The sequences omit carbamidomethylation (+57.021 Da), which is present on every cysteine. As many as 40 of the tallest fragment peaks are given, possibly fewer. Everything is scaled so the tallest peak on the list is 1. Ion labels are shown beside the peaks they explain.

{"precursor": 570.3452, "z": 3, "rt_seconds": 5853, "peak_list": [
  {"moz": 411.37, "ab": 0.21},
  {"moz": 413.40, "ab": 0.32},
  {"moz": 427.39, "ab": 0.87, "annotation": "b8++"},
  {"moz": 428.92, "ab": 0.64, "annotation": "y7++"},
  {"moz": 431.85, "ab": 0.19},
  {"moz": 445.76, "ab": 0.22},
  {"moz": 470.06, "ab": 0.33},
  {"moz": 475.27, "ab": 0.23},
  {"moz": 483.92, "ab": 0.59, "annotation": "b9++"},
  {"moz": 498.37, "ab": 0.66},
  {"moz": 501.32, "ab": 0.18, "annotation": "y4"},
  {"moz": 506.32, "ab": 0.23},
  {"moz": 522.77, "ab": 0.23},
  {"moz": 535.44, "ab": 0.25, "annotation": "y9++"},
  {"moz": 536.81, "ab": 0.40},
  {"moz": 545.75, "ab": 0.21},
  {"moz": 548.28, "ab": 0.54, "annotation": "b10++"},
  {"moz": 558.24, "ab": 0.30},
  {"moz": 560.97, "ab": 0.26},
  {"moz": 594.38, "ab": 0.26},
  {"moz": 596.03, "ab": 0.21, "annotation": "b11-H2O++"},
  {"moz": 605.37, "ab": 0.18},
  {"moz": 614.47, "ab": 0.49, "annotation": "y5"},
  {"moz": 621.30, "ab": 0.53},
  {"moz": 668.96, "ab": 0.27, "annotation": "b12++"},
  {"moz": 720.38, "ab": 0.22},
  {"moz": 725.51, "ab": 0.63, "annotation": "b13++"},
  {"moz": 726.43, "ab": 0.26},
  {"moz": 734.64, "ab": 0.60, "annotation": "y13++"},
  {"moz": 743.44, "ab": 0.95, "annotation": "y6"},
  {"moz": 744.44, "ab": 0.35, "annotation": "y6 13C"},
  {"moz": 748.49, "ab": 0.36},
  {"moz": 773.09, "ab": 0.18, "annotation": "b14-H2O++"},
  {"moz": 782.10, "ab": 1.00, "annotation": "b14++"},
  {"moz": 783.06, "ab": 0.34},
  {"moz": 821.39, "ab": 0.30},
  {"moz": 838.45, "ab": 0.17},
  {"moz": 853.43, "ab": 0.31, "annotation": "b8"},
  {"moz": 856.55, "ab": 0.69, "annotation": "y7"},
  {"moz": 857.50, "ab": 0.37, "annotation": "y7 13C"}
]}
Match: LKAPTENVLEIQLIK
Posterior probability: 99%
Molecular formula: C78H137N19O23
Calculated monoisotopic mass: 1708.0135 Da
Intensity explained: 59%
Bond coverage: 9 of 14
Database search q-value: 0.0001
Residues the ladder does not order: L1-K2, A3-E6, N7-V8

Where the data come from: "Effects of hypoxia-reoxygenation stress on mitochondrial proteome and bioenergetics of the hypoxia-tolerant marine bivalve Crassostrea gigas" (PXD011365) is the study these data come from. Origin (species): Magallana gigas. Experimental condition: material: gill mitochondria; extract: phosphoprotein-enriched mitochondrial proteins. Proteins were proteolysed with trypsin. The fragmentation method was CID. Fragments were measured at unit resolution, so match them within 0.5 m/z.